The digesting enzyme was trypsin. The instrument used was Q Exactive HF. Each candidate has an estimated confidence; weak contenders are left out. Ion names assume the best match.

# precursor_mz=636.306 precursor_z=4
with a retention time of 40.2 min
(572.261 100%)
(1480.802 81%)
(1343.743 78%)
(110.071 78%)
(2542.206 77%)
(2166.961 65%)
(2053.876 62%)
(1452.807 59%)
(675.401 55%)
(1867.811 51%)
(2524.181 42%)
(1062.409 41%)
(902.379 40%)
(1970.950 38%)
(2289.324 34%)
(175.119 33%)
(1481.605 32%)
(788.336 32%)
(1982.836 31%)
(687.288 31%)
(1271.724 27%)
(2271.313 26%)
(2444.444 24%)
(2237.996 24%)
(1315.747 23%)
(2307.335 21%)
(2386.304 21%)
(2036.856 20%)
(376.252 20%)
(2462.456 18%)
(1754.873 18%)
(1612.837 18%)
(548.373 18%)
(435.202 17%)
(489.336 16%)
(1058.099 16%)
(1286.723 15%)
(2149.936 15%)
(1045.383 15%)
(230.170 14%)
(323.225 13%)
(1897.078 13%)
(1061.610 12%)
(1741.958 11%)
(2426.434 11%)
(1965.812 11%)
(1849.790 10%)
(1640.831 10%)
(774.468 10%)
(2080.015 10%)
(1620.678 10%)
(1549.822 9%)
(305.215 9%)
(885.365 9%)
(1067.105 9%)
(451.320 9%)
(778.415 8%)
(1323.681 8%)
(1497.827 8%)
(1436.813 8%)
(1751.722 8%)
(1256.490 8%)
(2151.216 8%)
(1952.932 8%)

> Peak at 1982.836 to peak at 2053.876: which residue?
For a gap of 71.040, the match is alanine (A), with residue mass 71.037.

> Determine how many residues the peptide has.
19 residues long.

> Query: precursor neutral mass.
M = (m/z − 1.00728) × 4 = 2541.195 Da.

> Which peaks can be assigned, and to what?
| m/z | ion |
|---|---|
| 110.07 | immonium H |
| 175.12 | y1 |
| 305.22 | whole tag |
| 376.25 | b1 |
| 435.20 | y3 |
| 489.34 | b2 |
| 572.26 | y4 |
| 675.40 | b4 |
| 687.29 | y5 |
| 774.47 | b5 |
| 788.34 | y6 |
| 902.38 | y7 |
| 1045.38 | y8-NH3 |
| 1061.61 | b7 |
| 1062.41 | y8 |
| 1256.49 | y10 |
| 1286.72 | b9 |
| 1315.75 | a10 |
| 1343.74 | b10 |
| 1452.81 | a11 |
| 1480.80 | b11 |
| 1481.61 | y12 |
| 1612.84 | a12 |
| 1620.68 | y13-NH3 |
| 1640.83 | b12 |
| 1751.72 | y14-NH3 |
| 1754.87 | b13 |
| 1849.79 | y15-H2O |
| 1867.81 | y15 |
| 1952.93 | b15-H2O |
| 1965.81 | y16-NH3 |
| 1970.95 | b15 |
| 1982.84 | y16 |
| 2036.86 | y17-NH3 |
| 2053.88 | y17 |
| 2149.94 | y18-NH3 |
| 2166.96 | y18 |
| 2542.21 | p |

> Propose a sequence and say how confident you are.
(tmtpro)-ALADVMRPQGHC(cam)NTDHMER (0.99)

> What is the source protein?
Shisa family member 9 (Shisa9, A0A8I6ACW8), residues 230 to 248.

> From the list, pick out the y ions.
y1, y3, y4, y5, y6, y7, y8, y10, y12, y15, y16, y17 and y18.

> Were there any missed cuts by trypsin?
Missed sites: 0.